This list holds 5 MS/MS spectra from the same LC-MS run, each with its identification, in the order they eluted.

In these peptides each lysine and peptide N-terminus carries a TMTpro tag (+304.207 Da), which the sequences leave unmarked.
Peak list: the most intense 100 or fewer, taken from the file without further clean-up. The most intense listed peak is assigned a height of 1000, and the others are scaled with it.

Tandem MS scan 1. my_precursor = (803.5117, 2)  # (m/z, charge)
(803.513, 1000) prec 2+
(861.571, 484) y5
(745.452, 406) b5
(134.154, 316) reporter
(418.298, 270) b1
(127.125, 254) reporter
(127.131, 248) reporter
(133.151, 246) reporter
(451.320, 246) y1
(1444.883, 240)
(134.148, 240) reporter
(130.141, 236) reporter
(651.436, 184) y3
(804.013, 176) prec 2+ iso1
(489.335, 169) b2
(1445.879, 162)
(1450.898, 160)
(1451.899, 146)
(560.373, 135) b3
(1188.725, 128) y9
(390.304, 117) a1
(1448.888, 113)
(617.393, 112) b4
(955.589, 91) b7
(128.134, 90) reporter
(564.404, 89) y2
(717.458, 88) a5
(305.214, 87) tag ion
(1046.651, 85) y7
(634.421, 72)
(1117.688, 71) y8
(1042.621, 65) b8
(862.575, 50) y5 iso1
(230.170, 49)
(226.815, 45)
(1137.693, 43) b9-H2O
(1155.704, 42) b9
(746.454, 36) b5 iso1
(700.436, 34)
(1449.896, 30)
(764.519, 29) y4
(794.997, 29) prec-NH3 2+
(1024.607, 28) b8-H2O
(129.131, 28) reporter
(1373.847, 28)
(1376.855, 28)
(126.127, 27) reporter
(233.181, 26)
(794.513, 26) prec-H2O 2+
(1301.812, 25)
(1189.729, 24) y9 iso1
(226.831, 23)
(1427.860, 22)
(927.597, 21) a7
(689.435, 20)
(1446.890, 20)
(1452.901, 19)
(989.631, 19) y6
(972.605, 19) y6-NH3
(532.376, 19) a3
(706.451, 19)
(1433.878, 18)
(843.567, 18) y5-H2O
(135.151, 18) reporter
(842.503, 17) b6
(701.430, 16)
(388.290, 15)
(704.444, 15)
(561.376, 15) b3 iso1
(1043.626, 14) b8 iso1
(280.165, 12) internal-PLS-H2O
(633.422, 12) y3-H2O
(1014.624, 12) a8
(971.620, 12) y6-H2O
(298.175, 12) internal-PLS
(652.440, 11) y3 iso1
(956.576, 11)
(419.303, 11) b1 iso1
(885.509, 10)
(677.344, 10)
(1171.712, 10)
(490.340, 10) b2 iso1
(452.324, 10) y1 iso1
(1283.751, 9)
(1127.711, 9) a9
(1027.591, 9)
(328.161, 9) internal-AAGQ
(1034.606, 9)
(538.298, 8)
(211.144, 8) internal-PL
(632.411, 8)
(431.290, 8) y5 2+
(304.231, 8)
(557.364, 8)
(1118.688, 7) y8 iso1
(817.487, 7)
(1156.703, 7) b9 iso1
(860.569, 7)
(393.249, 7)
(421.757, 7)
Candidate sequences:
#1 IAAGQPLSIK (0.99)
Matched intensity: 81% | Bond coverage: 9 of 9 | Order not shown by the fragments: none

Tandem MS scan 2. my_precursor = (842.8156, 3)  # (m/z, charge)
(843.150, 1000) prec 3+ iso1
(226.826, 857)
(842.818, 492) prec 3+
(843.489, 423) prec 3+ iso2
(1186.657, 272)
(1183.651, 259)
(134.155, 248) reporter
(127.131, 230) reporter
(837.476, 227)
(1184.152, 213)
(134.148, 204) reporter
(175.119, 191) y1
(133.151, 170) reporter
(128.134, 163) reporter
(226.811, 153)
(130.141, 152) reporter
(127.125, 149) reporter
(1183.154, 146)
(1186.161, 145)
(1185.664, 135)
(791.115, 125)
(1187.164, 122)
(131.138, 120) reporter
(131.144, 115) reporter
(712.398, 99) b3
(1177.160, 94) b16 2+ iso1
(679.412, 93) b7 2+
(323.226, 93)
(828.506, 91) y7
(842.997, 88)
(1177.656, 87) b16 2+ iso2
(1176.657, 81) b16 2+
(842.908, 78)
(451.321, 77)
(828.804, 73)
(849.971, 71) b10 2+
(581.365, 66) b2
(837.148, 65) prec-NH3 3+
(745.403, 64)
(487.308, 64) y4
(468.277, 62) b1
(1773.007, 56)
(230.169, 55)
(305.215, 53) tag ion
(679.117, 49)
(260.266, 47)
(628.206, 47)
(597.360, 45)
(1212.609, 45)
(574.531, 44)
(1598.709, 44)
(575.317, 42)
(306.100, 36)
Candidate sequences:
#1 YLMGVGKPEDLVEGVRR (0.90)
Matched intensity: 56% | Bond coverage: 7 of 16 | Order not shown by the fragments: G4-K7, P8-D10, L11-E13, G14-R16

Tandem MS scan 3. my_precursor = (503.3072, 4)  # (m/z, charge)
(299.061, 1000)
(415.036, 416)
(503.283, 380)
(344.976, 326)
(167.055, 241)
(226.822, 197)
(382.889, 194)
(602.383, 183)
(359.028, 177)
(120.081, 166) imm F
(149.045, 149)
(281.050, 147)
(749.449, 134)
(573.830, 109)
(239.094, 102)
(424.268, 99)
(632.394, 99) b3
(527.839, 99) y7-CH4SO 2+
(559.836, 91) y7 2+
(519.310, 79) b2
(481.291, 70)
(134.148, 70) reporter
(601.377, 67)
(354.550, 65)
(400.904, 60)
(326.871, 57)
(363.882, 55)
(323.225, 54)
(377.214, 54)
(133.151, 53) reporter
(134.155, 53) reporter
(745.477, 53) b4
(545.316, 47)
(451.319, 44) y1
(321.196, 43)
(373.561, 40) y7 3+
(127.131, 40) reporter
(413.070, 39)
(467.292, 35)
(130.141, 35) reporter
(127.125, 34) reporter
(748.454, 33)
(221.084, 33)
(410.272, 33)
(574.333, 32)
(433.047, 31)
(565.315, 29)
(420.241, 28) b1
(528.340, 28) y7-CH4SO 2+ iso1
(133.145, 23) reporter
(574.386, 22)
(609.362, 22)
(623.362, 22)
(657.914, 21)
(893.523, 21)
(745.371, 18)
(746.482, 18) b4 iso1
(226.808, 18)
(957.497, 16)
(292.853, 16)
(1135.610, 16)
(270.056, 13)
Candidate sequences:
#1 DVILFPAM(+15.99)RPVK (0.90)
Matched intensity: 18% | Bond coverage: 6 of 11 | Order not shown by the fragments: P6-V11

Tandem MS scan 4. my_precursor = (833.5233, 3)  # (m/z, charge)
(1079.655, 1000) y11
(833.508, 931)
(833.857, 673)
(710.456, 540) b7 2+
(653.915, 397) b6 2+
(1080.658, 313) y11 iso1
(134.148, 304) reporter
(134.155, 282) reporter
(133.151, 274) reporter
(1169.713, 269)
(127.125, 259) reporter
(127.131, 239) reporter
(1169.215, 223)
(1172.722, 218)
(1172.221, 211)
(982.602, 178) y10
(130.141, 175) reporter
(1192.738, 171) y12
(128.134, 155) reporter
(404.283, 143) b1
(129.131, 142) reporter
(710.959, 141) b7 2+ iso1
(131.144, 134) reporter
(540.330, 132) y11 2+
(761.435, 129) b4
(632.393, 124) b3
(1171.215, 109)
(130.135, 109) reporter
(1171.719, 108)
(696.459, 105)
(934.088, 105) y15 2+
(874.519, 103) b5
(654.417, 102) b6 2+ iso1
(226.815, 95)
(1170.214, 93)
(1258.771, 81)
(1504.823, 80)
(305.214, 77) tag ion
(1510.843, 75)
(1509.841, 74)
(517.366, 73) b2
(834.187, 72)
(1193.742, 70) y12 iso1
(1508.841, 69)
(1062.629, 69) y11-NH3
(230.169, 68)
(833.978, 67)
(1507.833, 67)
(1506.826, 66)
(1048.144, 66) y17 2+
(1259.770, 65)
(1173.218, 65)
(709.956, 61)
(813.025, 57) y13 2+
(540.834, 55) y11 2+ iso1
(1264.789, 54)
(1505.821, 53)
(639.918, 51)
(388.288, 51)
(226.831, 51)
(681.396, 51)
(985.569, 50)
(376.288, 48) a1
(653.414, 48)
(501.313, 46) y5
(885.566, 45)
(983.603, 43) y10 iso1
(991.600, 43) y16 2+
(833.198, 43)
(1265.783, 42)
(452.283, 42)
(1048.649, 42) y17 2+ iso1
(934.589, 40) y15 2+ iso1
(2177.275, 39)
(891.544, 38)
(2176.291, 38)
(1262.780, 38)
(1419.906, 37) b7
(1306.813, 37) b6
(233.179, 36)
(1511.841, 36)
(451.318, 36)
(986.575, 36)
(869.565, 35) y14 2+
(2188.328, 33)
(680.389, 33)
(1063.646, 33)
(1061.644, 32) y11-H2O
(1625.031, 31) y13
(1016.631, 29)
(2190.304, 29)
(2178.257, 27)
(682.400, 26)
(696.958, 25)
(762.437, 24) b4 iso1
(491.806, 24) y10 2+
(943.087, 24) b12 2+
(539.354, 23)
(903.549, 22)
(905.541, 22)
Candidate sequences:
#1 VIDEIKLPPGTIIGAVVR (0.99)
Matched intensity: 56% | Bond coverage: 10 of 17 | Order not shown by the fragments: P9-I12, G14-R18

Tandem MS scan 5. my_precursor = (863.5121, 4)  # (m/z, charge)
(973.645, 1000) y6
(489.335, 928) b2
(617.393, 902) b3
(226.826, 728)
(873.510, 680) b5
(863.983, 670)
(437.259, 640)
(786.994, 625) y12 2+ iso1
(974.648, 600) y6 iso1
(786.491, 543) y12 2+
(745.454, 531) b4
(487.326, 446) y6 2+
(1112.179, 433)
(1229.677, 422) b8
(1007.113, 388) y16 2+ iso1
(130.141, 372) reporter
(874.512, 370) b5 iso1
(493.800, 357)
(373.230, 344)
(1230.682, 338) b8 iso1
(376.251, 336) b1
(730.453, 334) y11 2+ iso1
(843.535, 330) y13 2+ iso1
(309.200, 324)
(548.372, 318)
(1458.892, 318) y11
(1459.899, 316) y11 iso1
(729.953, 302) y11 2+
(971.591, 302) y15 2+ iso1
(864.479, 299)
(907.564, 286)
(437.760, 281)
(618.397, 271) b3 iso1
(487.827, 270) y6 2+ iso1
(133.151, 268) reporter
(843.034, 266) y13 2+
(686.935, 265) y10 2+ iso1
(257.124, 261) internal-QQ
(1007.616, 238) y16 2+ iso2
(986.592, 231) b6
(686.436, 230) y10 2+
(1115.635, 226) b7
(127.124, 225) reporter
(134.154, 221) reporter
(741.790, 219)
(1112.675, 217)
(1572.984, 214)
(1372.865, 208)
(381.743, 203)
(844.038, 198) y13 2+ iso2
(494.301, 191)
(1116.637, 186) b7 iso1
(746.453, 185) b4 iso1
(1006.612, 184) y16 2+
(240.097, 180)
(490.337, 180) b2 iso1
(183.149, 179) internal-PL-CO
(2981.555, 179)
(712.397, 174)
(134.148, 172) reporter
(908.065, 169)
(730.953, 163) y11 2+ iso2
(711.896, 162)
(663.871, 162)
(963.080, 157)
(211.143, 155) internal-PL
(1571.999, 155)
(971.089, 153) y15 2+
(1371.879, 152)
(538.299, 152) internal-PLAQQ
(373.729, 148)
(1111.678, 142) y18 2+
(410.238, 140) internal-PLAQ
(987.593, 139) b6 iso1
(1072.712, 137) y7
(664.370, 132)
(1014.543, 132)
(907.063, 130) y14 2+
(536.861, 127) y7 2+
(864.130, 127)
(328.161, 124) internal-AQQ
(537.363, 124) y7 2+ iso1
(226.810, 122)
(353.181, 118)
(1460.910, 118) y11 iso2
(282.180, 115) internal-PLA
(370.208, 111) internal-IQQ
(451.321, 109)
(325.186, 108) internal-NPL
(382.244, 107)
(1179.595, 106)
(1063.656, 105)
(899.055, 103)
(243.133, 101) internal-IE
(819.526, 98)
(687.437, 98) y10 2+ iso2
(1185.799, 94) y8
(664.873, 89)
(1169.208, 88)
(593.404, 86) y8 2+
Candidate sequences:
#1 AIQQQIENPLAQQILSGELVPGKVIR (0.99)
Matched intensity: 66% | Bond coverage: 18 of 25 | Order not shown by the fragments: P9-L10, G17-E18, P21-R26

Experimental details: Protease for the digest: trypsin. Spectrometer: Orbitrap Fusion Lumos.